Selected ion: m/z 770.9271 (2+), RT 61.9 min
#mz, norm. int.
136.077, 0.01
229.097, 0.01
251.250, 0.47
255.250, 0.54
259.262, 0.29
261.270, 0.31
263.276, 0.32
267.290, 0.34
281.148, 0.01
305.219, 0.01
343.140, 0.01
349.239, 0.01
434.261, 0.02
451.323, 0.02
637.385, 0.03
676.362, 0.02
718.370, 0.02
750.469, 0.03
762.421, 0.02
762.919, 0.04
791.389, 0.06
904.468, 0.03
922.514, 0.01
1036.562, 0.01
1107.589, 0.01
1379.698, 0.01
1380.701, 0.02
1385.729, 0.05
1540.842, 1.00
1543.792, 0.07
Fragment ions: 451.323 -> y1, 637.385 -> y3, 750.469 -> y4, 922.514 -> y6, 1036.562 -> y7, 1107.589 -> y8, 434.261 -> b1, 676.362 -> b4, 791.389 -> b5, 904.468 -> b6, 762.421 -> precursor-NH3++, 1540.842 -> precursor, 762.919 -> precursor-NH3++ 13C
Interpretation: [TMTpro]-EANGDIGEK[TMTpro], very likely
Calculated mass: 1539.8390 Da
Bond coverage: 7 of 8

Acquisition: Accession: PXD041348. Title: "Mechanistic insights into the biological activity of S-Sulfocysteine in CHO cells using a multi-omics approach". Biological source: Cricetulus griseus. Recorded for this sample: run type: fraction series; strain: CHO-K1 GS; material: cells; extract: tryptic peptides, high pH reversed-phase fraction; fraction: fraction 1. Digestion enzyme: trypsin. Run on timsTOF Pro.